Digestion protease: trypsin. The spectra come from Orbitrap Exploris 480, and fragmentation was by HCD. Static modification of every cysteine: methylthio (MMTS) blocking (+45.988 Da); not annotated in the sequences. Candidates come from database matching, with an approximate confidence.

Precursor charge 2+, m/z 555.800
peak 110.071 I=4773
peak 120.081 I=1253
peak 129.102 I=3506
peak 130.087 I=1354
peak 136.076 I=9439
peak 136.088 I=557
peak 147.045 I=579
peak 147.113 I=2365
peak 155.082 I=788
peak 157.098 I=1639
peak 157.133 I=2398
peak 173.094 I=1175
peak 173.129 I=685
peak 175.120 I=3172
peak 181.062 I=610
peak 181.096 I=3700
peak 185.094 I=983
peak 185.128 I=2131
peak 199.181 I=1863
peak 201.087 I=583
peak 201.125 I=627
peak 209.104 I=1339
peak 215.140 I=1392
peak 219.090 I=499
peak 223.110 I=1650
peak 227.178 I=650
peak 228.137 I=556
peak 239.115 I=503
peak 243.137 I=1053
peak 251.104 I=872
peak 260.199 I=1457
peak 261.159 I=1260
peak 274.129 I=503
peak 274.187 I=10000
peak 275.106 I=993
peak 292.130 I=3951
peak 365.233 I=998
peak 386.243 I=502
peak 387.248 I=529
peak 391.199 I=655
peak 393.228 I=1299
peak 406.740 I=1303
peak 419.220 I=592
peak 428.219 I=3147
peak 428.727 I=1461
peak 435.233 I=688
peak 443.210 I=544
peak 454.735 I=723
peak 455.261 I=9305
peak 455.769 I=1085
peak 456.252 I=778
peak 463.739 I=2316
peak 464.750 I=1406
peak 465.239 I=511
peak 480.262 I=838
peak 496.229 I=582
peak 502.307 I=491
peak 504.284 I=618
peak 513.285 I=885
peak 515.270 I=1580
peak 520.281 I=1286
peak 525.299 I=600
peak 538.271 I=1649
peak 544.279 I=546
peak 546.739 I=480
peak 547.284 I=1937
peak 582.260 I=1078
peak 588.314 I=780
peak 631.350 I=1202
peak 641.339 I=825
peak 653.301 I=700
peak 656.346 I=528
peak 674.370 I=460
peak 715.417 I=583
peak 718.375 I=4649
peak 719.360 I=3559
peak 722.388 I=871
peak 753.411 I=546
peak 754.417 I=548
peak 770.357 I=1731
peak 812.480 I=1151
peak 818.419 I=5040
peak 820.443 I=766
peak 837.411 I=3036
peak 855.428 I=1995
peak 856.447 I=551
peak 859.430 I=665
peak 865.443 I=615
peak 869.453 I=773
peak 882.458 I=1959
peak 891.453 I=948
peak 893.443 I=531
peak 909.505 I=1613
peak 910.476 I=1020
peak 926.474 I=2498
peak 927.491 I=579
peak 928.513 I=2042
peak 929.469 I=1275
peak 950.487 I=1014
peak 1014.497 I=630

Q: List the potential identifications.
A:
1) ALAHSELDVR [0.99]

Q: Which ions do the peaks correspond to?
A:
- y2, 274.187
- immonium H, 110.071
- y6, 718.375
- y1, 175.120
- y7²⁺, 428.219
- b8, 837.411
- y8, 926.474
- a2, 157.133
- y8²⁺, 463.739
- b2, 185.128
- y7, 855.428
- parent-NH3²⁺, 547.284
- b4, 393.228
- y9²⁺, 520.281
- y5, 631.350
- a4, 365.233
- b7, 722.388
- b5, 480.262
- y8-H2O²⁺, 454.735
- y7-H2O²⁺, 419.220
- y4, 502.307

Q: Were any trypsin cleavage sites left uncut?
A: Missed sites: 0.

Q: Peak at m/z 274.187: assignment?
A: Peak m/z 274.187 -> y2: the last 2 residues (VR), charge 1+.

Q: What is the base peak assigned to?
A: Ion y2 is the peak at m/z 274.187: the last 2 residues (VR), charge 1+.